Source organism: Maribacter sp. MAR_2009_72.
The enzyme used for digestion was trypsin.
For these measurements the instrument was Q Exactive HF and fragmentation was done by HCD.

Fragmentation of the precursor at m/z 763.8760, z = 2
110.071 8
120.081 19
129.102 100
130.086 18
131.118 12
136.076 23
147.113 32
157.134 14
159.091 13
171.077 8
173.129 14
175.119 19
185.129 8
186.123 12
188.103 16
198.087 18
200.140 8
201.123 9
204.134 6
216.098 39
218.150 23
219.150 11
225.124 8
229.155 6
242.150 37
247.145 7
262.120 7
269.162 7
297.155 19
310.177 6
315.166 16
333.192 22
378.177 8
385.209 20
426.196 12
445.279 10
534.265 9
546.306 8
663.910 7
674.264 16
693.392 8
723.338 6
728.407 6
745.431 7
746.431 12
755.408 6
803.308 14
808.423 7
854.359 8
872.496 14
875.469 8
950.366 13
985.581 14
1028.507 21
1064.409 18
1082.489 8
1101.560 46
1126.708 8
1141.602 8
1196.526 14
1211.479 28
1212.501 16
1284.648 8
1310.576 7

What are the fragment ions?
129.102 y1-H2O, 130.086 y1-NH3, 147.113 y1, 200.140 y2-H2O, 201.123 y2-NH3, 218.150 y2, 297.155 int. EGK-H2O, 315.166 int. EGK, 426.196 b4, 445.279 y4, 723.338 b7, 854.359 b8, 875.469 y8, 1082.489 b10, 1101.560 y10, 1196.526 b11

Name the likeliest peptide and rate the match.
[Gln->pyro-Glu]-QEGKPEAMLDNIAK
Estimated confidence: 90%

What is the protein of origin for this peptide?
Elongation factor Ts (tsf, A0A223V2B5, Maribacter cobaltidurans), residues 214 to 227.